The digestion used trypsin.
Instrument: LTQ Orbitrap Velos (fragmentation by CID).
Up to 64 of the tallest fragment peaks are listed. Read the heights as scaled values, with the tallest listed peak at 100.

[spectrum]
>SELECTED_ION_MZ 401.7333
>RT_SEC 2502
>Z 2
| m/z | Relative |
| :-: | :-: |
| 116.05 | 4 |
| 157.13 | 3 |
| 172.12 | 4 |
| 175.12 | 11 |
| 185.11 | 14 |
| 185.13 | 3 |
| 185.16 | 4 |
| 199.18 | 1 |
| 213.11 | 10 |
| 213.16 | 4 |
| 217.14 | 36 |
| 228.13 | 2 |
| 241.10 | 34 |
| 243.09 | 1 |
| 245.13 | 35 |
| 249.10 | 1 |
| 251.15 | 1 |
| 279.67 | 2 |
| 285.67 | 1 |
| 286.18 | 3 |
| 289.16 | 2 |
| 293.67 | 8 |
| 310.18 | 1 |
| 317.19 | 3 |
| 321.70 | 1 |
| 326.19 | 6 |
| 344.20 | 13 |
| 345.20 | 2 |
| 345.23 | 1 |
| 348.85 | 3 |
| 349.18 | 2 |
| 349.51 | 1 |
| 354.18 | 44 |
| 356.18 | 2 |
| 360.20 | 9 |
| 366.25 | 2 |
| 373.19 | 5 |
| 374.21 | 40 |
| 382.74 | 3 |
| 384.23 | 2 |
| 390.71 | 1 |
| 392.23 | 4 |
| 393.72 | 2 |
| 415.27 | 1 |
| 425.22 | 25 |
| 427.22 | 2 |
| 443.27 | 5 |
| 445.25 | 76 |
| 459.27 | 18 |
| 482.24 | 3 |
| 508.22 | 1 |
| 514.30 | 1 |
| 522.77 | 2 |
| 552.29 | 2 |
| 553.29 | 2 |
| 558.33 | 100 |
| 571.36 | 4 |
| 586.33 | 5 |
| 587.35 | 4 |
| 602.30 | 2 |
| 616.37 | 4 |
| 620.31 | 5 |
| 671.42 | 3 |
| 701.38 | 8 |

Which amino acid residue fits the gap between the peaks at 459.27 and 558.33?
The gap amounts to 99.06; the matching residue is valine (V) at residue mass 99.07.

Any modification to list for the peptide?
The answer is no.

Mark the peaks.
m/z 175.12: y1 +R
m/z 289.16: y2 +N
m/z 360.20: y3 +A
m/z 459.27: y4 +V
m/z 558.33: y5 +V
m/z 279.67: y5++
m/z 671.42: y6 +I
m/z 245.13: b2 +MI
m/z 344.20: b3 +V
m/z 443.27: b4 +V
m/z 514.30: b5 +A
m/z 326.19: b3-H2O
m/z 217.14: a2
m/z 415.27: a4

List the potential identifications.
1) MIVVANR | 0.99

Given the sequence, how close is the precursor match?
Using the theoretical m/z of 401.7338, one obtains an error of -1.3 ppm.

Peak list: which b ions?
b2, b3, b4 and b5.

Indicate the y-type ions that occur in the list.
y1, y2, y3, y4, y5 and y6.